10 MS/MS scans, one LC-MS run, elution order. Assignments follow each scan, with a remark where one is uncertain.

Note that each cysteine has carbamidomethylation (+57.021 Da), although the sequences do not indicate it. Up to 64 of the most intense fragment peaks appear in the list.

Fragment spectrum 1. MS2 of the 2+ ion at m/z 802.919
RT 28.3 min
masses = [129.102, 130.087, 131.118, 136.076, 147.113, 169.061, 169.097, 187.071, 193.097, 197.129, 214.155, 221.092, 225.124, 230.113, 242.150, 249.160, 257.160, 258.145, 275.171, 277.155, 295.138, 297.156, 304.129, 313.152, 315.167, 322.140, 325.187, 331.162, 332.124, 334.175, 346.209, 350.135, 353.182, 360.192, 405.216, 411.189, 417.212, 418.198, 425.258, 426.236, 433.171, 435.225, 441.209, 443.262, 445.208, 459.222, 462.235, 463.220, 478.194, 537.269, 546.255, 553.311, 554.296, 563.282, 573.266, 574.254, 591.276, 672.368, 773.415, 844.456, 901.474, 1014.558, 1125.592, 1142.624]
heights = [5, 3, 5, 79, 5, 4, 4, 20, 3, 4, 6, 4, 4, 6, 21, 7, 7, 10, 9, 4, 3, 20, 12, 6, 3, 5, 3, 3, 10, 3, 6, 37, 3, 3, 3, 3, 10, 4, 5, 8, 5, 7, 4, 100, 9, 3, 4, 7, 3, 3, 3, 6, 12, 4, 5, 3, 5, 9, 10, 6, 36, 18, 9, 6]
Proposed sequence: EGYLQIGATTQPAQK
Confidence in the match: 99%
Not ruled out: none
Chemical formula: C70H113N19O24
Bonds covered: 12 of 14
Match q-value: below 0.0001
Observed mass: 1603.823 Da
Matched peaks: 129.102 (y1-H2O+), 130.087 (y1-NH3+), 136.076 (Imm-Y), 147.113 (y1+), 169.061 (b2-H2O+), 169.097 (int. PA), 187.071 (b2+), 193.097 (int. GY-CO), 214.155 (int. LQ-CO), 221.092 (int. GY), 230.113 (int. TQ), 242.150 (int. LQ), 249.160 (int. YL-CO), 257.160 (y2-H2O+), 258.145 (y2-NH3+), 275.171 (y2+), 277.155 (int. YL), 297.156 (int. QPA), 313.152 (int. TTQ-H2O), 322.140 (a3+), 331.162 (int. TTQ), 332.124 (b3-H2O+), 334.175 (int. GYL), 346.209 (y3+), 350.135 (b3+), 405.216 (int. YLQ), 426.236 (y4-NH3+), 435.225 (a4+), 443.262 (y4+), 445.208 (b4-H2O+), 462.235 (int. GYLQ), 463.220 (b4+), 554.296 (y5-NH3+), 563.282 (a5+), 573.266 (b5-H2O+), 574.254 (b5-NH3+), 591.276 (b5+), 672.368 (y6+), 773.415 (y7+), 844.456 (y8+), 901.474 (y9+), 1014.558 (y10+), 1125.592 (y11-NH3+), 1142.624 (y11+)

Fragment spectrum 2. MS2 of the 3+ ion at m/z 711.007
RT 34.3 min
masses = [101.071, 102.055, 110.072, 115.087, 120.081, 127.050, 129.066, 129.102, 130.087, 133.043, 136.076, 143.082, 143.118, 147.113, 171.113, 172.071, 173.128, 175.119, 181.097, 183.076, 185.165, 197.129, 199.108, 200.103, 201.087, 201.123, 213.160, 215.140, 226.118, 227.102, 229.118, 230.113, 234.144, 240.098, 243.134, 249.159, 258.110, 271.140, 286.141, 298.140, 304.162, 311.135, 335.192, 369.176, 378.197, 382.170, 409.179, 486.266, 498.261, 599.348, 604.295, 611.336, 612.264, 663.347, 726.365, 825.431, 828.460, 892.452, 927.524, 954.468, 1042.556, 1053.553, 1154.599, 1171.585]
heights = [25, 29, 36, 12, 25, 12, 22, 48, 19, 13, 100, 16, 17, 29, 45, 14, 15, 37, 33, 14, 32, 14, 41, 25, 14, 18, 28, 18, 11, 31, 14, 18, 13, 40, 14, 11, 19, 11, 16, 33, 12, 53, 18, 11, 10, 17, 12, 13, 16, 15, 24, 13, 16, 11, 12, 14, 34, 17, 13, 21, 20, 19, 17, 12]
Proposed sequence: EQAAEPEAAQDVTQLM[+15.9949]VER
Confidence in the match: 90%
Not ruled out: none
Chemical formula: C87H143N25O35S
Bonds covered: 5 of 18
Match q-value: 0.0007
Protein match: AP-3 complex subunit delta domain-containing protein (AP3D1, A0ABI8AS10)
Taxon: Felis catus
Observed mass: 2129.999 Da
Matched peaks: 101.071 (Imm-Q), 102.055 (a1+), 175.119 (y1+), 230.113 (a2+), 240.098 (b2-H2O+), 258.110 (b2+), 304.162 (y2+), 311.135 (b3-H2O+), 382.170 (b4-H2O+), 486.266 (y4-CH4SO+), 599.348 (y5-CH4SO+), 663.347 (y5+), 828.460 (y7-CH4SO+), 892.452 (y7+), 927.524 (y8-CH4SO+), 1042.556 (y9-CH4SO+)
Likely co-fragmented peptide: GNPTVEVDLYTSK (2+), giving 147.113 (y1+), 172.071 (b2+), 234.144 (y2+), 335.192 (y3+), 726.365 (y6+), 825.431 (y7+), 1053.553 (y9+), 1154.599 (y10+)

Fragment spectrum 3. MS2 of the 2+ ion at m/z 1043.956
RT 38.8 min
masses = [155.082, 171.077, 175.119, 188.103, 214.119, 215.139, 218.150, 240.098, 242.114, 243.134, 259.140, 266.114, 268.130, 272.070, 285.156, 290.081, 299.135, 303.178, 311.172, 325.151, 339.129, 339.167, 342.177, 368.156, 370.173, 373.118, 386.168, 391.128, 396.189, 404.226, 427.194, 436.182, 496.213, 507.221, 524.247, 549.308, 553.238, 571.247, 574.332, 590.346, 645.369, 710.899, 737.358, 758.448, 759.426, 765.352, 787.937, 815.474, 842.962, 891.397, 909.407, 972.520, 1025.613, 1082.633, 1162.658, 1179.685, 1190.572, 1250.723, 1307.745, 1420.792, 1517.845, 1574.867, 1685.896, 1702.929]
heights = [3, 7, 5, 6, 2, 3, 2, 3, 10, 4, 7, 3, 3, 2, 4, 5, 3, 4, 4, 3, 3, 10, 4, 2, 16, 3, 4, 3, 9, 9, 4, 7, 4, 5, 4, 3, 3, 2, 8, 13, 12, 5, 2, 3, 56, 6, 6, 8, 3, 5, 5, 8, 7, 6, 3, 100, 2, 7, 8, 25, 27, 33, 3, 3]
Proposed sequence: IECETAESTEDCIAM[+15.9949]IAK
Confidence in the match: 60%
Not ruled out: none
Observed mass: 2085.897 Da
Matched peaks: 215.139 (a2+), 218.150 (y2+), 243.134 (b2+), 549.308 (y5+), 645.369 (y6-NH3+), 1190.572 (y11-CH4SO+)

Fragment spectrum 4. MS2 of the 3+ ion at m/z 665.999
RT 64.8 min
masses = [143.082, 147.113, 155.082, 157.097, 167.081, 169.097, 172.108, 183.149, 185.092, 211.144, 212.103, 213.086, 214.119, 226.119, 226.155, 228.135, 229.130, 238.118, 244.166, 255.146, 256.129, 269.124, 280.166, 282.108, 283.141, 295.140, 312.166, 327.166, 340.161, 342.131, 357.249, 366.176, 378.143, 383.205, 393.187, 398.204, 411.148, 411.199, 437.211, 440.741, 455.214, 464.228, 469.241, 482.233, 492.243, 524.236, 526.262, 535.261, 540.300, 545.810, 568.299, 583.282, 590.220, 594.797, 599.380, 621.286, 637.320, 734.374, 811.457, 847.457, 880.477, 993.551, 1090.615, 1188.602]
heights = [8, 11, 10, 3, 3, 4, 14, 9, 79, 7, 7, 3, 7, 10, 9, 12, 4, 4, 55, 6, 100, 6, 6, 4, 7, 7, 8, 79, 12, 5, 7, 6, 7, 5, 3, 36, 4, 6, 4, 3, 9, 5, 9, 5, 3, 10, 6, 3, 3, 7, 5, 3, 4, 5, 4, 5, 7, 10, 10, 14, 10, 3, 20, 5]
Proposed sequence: no reliable match
Observed mass: 1994.975 Da

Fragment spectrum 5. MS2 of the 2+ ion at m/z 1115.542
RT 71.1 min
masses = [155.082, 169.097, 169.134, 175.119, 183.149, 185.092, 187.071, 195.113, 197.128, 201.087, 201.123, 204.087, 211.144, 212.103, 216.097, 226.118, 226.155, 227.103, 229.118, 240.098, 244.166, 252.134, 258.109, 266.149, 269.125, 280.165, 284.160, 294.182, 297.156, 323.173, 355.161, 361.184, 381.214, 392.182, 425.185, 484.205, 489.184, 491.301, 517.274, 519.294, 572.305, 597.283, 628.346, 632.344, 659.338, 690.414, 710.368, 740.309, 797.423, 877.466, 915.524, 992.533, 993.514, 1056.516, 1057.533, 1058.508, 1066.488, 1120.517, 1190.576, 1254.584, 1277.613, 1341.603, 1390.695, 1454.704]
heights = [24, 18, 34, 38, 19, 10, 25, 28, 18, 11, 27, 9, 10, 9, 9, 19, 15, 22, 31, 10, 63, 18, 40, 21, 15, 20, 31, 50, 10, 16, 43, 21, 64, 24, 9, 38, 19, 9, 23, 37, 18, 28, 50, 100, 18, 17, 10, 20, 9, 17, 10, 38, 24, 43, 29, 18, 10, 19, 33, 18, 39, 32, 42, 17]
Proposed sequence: none found
Observed mass: 2229.069 Da
Part of the spectrum fits: DLYANTVLSGGTTM[+15.9949]YPGIADR (2+), giving 175.119 (y1+), 229.118 (b2+), 361.184 (y3+), 392.182 (b3+), 628.346 (y6+), 1254.584 (y12+), 1341.603 (y13+), 1454.704 (y14+)

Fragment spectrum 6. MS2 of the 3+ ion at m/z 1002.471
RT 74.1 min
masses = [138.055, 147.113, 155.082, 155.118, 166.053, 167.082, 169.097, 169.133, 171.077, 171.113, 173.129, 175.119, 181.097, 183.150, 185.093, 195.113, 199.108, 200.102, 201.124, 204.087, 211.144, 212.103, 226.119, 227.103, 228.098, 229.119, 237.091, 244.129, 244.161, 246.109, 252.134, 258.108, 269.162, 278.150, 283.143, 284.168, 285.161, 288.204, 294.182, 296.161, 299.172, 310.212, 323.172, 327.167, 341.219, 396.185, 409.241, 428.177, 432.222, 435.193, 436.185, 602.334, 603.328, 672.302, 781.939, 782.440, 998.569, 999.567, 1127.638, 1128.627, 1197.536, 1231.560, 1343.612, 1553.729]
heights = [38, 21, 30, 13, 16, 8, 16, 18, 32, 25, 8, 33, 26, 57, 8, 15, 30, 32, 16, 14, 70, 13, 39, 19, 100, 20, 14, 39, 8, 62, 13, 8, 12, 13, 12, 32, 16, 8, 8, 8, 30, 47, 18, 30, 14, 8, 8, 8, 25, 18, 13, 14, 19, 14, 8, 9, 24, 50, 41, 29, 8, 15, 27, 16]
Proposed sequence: LLNQEEGEYYNVPIPEGDEEGNVELR
Confidence in the match: 55%
Not ruled out: none
Observed mass: 3004.391 Da
Matched peaks: 175.119 (y1+), 288.204 (y2+), 341.219 (b3+), 672.302 (y12++), 1343.612 (y12+)

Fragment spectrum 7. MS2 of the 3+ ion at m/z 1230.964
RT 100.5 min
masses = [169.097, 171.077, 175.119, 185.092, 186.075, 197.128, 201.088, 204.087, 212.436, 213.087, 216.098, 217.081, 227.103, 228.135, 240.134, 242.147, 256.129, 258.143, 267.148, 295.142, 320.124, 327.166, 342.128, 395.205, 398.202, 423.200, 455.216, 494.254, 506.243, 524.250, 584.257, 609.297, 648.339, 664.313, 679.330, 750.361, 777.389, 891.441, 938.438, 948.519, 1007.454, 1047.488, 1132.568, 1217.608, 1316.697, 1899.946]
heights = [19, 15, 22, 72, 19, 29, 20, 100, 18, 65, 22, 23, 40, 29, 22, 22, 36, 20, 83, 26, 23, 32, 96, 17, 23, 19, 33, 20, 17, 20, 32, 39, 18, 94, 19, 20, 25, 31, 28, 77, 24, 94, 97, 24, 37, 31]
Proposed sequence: VPAPEPPTEEVAVDTTSAPDELEALGALNLGTTEEK
Confidence in the match: 90%
Not ruled out: none
Chemical formula: C159H256N38O62
Bonds covered: 11 of 35
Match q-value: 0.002
Protein match: SH3 domain-containing protein (NCKIPSD, A0ABI8A9V0)
Taxon: Felis catus
Observed mass: 3689.870 Da
Matched peaks: 197.128 (b2+), 242.147 (int. ALG), 256.129 (int. SAP), 258.143 (y2-H2O+), 295.142 (y5-H2O++), 342.128 (int. PDE), 494.254 (b5+), 506.243 (y4+), 584.257 (int. PDELE), 664.313 (y6+), 777.389 (y7+), 891.441 (y8+), 1047.488 (b10+), 1132.568 (y11+), 1217.608 (b12+), 1316.697 (b13+), 1899.946 (y18+)

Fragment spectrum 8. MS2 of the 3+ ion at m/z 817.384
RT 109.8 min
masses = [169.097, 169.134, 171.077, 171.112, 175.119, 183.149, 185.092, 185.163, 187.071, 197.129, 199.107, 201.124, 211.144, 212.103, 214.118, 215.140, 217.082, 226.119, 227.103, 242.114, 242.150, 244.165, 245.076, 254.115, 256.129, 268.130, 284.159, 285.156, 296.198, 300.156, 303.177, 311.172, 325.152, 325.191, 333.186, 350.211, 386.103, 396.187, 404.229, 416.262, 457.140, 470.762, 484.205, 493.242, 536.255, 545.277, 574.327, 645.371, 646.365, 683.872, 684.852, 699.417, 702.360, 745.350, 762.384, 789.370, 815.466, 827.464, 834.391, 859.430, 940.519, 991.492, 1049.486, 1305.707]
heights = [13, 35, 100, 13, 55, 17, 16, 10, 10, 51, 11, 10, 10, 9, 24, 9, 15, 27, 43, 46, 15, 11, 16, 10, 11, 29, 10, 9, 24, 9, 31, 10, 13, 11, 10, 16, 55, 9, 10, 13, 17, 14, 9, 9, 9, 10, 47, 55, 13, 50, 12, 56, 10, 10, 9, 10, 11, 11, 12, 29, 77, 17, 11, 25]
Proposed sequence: no peptide assigned
Observed mass: 2449.130 Da

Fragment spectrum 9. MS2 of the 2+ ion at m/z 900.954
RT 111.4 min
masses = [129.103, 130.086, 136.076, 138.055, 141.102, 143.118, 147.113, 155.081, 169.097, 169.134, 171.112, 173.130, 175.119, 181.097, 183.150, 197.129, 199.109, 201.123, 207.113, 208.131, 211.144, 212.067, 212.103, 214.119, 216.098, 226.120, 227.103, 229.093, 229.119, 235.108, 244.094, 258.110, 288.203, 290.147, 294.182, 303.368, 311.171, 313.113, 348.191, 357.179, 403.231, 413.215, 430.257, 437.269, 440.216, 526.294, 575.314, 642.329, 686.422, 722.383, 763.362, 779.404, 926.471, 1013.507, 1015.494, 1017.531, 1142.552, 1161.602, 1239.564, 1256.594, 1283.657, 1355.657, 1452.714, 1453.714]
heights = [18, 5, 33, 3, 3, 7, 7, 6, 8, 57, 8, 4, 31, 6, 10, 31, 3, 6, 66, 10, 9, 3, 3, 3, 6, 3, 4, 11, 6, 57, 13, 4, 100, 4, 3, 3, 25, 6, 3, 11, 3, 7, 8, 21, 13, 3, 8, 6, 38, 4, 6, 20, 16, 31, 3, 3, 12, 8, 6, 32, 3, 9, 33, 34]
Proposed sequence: unknown
Observed mass: 1799.893 Da

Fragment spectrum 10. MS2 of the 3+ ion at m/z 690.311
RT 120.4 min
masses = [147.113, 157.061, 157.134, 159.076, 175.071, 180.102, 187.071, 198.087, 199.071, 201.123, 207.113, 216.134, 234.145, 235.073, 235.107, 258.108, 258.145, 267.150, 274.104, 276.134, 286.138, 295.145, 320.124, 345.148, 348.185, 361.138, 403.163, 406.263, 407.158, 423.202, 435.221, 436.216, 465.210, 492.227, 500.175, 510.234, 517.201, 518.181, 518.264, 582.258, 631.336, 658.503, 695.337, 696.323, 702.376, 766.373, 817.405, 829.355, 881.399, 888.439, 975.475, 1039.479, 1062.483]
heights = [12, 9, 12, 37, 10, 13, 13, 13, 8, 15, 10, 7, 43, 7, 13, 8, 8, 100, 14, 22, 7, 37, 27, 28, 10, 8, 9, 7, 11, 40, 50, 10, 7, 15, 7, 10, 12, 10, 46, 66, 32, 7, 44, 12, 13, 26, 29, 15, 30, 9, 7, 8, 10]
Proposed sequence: unassigned
Observed mass: 2067.911 Da

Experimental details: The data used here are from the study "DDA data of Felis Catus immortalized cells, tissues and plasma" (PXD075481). The sample under study is from Felis catus. Resource study building a PeptideAtlas of the domestic cat proteome from immortalized feline cell lines, several tissues and serum using DDA proteomics. Tissues come from a single healthy cat, acquired as technical replicate runs; the aim is identification coverage, not comparison between groups. Conditions of this sample: material: brain tissue; health: healthy. Proteins were subjected to digestion with trypsin. Acquisition: HCD on Q Exactive HF.